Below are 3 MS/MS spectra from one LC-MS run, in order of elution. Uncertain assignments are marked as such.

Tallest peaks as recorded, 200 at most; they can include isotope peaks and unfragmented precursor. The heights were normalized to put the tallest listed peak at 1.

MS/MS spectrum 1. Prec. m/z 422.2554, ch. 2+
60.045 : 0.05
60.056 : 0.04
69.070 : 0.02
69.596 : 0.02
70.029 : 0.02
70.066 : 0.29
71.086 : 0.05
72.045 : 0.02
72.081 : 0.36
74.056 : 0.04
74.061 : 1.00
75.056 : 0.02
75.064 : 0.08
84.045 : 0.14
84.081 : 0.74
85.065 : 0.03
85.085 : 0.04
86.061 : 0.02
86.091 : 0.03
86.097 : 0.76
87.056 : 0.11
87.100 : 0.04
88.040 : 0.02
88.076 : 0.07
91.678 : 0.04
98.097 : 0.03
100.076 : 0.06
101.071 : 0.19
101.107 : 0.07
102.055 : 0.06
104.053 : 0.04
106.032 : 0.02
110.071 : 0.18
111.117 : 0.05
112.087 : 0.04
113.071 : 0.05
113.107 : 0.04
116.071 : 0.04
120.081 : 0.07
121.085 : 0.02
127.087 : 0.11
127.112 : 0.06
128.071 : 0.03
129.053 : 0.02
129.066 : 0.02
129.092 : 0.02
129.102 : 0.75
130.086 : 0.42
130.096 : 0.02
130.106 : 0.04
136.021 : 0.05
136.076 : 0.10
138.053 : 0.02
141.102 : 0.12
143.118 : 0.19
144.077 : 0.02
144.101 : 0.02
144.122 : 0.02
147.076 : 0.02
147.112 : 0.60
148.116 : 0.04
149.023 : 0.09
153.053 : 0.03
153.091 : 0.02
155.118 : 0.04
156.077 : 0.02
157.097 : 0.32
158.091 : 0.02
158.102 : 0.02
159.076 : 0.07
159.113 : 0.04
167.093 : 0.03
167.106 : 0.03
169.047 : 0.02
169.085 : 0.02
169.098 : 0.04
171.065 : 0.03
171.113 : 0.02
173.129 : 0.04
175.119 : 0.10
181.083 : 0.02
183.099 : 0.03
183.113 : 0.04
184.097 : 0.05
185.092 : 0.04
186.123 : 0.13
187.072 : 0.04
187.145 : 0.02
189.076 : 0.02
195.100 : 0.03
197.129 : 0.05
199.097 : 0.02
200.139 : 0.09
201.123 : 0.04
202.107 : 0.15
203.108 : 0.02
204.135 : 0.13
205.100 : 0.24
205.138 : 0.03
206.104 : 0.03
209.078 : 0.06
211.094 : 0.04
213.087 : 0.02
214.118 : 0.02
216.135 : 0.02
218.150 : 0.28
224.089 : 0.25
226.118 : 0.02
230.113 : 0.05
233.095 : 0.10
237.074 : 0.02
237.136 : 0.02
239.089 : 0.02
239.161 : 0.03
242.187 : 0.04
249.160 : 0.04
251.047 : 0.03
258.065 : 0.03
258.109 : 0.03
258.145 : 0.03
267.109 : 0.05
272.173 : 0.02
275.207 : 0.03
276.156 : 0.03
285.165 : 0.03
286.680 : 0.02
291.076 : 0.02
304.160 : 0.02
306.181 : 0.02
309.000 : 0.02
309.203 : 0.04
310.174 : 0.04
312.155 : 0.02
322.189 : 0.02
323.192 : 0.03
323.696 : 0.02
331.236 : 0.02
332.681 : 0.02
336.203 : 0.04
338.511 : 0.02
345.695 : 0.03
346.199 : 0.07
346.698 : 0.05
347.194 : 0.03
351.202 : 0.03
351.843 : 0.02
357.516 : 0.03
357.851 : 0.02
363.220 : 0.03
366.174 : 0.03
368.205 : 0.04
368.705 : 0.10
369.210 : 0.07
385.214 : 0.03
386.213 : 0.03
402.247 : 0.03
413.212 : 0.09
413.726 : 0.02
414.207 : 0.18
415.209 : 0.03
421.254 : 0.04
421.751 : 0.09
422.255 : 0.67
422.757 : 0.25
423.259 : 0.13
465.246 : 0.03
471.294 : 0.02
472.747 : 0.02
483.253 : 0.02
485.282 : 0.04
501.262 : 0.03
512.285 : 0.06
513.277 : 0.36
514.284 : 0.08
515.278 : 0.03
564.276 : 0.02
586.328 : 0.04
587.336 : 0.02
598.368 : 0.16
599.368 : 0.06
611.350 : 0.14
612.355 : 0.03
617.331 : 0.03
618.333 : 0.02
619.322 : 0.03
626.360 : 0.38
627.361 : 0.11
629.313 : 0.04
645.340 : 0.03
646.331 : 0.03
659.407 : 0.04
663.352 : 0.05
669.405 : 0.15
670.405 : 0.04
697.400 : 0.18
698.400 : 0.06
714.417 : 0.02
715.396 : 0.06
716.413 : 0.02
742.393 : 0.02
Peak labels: 147.112 y1 | 218.150 y2 | 331.236 y3 | 285.165 b2 | 414.207 b3 | 513.277 b4 | 626.360 b5 | 697.400 b6 | 129.102 y1-H2O | 130.086 y1-NH3 | 200.139 y2-H2O | 201.123 y2-NH3 | 386.213 a3 | 485.282 a4 | 598.368 a5 | 669.405 a6 | 422.255 parent++ | 72.081 imm(V) | 84.045 imm(E-H2O) | 84.081 imm(K-NH3) | 86.097 imm(L/I) | 101.107 imm(K) | 102.055 imm(E) | 112.087 imm(R-NH3) | 85.085 imm(K-NH3) 13C | 87.100 imm(L/I) 13C | 130.106 y1-H2O 13C | 148.116 y1 13C | 415.209 b3 13C | 422.757 parent++ 13C | 423.259 parent++ 13C2 | 514.284 b4 13C | 599.368 a5 13C | 627.361 b5 13C | 670.405 a6 13C | 698.400 b6 13C
Call: [+57.0215]-RAEVLAK (50%); else other (50%)

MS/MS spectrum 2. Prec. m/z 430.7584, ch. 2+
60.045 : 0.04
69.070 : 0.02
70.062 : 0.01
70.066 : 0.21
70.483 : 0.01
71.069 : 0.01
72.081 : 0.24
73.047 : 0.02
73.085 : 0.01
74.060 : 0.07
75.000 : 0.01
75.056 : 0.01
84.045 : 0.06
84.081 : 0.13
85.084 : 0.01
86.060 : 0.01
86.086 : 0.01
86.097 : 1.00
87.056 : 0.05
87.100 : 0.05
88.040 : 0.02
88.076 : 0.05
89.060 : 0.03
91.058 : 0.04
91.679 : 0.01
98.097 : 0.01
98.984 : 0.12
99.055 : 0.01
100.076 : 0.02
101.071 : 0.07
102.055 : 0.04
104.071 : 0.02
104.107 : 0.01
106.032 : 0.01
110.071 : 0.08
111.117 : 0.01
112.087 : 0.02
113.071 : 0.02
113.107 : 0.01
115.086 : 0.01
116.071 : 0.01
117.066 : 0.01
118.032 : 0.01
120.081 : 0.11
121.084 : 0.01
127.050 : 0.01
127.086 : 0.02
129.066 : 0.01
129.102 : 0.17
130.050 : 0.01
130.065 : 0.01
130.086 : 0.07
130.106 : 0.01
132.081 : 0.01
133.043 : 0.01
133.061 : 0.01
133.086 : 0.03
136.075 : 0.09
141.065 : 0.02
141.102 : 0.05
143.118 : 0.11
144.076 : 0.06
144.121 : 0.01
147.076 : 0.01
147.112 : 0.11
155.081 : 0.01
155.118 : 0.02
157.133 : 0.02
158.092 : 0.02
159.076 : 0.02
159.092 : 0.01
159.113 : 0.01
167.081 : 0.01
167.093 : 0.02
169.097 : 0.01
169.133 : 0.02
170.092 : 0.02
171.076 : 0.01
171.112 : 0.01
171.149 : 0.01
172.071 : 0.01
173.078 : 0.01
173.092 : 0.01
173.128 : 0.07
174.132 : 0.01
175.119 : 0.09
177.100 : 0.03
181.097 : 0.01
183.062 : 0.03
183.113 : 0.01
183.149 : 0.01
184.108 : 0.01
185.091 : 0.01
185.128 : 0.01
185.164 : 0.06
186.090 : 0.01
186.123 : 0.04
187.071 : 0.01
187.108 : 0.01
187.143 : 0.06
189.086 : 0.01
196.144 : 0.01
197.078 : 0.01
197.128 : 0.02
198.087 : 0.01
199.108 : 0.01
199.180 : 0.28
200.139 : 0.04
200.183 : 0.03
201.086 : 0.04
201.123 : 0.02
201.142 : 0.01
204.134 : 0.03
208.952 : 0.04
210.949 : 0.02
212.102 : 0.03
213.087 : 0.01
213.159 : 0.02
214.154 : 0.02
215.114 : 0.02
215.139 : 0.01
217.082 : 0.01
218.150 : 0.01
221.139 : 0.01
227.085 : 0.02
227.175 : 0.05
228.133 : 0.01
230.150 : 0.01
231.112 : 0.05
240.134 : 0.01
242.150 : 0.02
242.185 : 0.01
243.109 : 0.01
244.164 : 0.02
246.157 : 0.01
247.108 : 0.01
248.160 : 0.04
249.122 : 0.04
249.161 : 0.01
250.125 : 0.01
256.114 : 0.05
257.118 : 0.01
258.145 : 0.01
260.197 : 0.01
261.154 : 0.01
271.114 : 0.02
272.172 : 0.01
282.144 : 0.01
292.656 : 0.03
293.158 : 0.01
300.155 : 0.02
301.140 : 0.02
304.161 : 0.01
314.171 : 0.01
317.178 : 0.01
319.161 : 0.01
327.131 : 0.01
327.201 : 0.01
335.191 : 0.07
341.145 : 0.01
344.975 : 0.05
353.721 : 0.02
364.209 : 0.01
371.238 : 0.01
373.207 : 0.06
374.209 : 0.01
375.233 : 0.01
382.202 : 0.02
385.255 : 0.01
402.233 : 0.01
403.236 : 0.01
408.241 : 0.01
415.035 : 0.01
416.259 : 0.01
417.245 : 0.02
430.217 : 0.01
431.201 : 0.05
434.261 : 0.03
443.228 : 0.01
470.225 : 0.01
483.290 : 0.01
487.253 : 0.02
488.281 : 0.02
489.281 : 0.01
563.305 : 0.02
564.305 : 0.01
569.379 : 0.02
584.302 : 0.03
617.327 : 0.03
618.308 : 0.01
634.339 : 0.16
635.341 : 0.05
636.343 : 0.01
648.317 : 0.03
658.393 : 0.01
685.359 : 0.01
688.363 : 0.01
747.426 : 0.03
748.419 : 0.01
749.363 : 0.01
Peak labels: 147.112 y1 | 248.160 y2 | 335.191 y3 | 434.261 y4 | 563.305 y5 | 634.339 y6 | 747.426 y7 | 227.175 b2 | 129.102 y1-H2O | 130.086 y1-NH3 | 230.150 y2-H2O | 317.178 y3-H2O | 199.180 a2 | 282.144 internal AEV-H2O | 300.155 internal AEV | 314.171 internal IAE | 60.045 imm(S) | 72.081 imm(V) | 74.060 imm(T) | 84.045 imm(E-H2O) | 84.081 imm(K-NH3) | 86.097 imm(L/I) | 102.055 imm(E) | 73.085 imm(V) 13C | 85.084 imm(K-NH3) 13C | 87.100 imm(L/I) 13C | 200.183 a2 13C | 249.161 y2 13C | 564.305 y5 13C | 635.341 y6 13C | 636.343 y6 13C2
Call: LIAEVSTK (98%)
Calculated monoisotopic mass: 859.5015 Da
Error: +0.9 ppm

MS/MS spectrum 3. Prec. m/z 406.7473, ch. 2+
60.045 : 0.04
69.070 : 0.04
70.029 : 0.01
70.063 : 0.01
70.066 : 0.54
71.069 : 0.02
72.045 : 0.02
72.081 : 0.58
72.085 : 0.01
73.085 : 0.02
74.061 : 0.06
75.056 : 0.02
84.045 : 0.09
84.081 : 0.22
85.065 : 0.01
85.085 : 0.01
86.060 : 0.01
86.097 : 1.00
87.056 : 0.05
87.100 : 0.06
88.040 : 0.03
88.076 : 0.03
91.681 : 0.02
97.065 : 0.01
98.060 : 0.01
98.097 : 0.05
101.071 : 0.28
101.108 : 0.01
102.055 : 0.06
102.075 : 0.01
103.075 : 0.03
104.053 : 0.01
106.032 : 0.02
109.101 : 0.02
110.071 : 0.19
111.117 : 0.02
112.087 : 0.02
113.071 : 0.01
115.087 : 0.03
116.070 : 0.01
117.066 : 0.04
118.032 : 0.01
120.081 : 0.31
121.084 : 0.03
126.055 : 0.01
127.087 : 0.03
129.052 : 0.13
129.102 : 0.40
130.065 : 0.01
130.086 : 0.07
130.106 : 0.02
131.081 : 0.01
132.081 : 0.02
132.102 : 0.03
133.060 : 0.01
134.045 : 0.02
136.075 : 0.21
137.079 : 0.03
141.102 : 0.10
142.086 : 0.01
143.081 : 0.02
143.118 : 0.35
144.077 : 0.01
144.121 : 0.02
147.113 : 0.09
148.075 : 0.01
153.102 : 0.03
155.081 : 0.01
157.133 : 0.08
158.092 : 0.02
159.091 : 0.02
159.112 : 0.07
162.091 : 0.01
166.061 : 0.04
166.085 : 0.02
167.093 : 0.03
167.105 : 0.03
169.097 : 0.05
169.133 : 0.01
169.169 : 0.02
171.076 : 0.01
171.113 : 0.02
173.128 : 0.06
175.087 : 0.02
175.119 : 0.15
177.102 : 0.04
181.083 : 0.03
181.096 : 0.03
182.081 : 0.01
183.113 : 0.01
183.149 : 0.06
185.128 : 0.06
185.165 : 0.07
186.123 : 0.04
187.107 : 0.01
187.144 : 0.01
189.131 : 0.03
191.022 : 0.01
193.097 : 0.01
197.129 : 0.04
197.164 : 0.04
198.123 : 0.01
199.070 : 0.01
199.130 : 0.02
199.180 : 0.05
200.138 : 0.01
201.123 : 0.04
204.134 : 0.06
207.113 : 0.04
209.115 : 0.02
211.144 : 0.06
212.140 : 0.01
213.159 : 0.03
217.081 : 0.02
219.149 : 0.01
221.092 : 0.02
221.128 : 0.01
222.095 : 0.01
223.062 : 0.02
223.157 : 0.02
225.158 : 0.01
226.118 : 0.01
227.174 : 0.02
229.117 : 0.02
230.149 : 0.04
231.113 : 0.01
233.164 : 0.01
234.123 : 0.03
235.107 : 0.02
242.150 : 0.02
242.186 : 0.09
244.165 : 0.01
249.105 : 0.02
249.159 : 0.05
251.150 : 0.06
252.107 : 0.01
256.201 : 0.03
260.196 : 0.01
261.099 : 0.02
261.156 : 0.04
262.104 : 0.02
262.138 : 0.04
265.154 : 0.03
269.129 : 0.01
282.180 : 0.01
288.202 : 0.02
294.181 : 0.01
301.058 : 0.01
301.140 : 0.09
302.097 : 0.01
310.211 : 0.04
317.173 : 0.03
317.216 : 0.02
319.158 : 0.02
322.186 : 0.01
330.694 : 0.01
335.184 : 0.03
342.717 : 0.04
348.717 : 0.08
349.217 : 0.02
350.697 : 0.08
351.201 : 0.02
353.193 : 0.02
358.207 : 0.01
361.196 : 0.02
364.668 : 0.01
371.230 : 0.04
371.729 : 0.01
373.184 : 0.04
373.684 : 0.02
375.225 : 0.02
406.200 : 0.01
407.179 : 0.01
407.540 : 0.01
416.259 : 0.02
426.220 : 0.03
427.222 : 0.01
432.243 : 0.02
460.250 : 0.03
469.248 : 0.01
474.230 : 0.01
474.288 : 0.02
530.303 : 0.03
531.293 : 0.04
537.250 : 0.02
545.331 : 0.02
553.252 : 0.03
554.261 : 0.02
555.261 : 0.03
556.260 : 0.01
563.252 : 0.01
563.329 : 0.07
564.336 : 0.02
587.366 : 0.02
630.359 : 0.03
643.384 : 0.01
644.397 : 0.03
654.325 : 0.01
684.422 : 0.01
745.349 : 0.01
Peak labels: no assignments
Call: no reliable match

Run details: Sample details: material: liver. Enzyme: trypsin. Fragmentation method: HCD.